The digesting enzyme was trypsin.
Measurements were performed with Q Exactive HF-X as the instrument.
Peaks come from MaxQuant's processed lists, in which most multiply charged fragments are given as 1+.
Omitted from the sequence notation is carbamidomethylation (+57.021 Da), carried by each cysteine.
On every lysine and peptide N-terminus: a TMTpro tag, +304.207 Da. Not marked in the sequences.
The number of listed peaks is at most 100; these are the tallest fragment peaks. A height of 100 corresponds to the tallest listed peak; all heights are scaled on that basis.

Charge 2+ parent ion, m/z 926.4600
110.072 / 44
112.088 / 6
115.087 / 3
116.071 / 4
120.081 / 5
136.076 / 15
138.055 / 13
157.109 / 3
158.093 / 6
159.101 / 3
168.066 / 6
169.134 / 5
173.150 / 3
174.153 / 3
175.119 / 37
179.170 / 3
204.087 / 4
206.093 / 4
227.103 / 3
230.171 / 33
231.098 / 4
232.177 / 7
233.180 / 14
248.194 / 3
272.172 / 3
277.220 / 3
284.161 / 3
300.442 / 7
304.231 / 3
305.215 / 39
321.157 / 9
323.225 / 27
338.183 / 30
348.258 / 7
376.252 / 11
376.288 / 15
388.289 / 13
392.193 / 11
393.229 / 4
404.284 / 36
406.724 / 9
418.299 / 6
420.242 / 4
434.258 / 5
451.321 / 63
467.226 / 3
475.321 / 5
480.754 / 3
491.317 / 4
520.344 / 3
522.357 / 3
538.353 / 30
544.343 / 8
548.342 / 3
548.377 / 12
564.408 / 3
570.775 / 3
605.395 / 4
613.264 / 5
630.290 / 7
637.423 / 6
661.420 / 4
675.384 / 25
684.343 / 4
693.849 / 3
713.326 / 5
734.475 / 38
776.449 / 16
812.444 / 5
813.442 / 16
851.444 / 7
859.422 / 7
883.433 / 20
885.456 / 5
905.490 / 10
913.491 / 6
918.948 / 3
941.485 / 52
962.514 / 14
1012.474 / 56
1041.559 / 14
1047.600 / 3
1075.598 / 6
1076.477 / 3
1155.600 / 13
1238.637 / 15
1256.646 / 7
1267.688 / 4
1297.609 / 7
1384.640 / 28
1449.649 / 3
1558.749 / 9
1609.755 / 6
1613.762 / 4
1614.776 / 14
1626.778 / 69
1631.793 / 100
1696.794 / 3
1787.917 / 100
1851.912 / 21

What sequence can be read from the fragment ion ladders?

The precursor appears at m/z 926.4600 with charge 2+; its neutral mass is 1850.905 Da.

y series read C-terminus first; origin at water plus a proton (19.018):
y1 175.119: +156.101 = R
y2 338.183: +163.064 = Y
y3 467.226: +129.043 = E
y4 630.290: +163.064 = Y
y(n) 1076.477: +446.187 = unidentified residues
Subtracting the last y ion from MH+: 775.44 = unidentified residues

With a proton (1.007) as the starting point, the b ladder from the N-terminus reads:
b1 404.284: +403.277 = V with the terminal +304.21
b2 491.317: +87.033 = S
b3 548.342: +57.025 = G
b4 661.420: +113.078 = L/I
b5 776.449: +115.029 = D
b6 905.490: +129.041 = E
b7 962.514: +57.024 = G
b8 1075.598: +113.084 = L/I

From b 1075.598, y 630.290 and the neutral mass: 147.03 = M(+15.99)

The spectrum is assigned to VSGLDEGLM[Oxidation]YEYR, calculated mass 1850.905 Da. The masses do not tell L from I, so that choice is not read from the ladders.

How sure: 99%
Peak assignments:
175.119 → y1 +R
338.183 → y2 +Y
467.226 → y3 +E
630.290 → y4 +Y
1076.477 → y8
404.284 → b1 +V
491.317 → b2 +S
548.342 → b3 +G
661.420 → b4 +L
776.449 → b5 +D
905.490 → b6 +E
962.514 → b7 +G
1075.598 → b8 +L
157.109 → y1-H2O
158.093 → y1-NH3
321.157 → y2-NH3
613.264 → y4-NH3
713.326 → y5-CH4SO
883.433 → y7-CH4SO
1012.474 → y8-CH4SO
1297.609 → y11-CH4SO
1384.640 → y12-CH4SO
376.288 → a1
520.344 → a3
1047.600 → a8
1851.912 → precursor
112.088 → Imm-R-NH3
136.076 → Imm-Y
305.215 → tag ion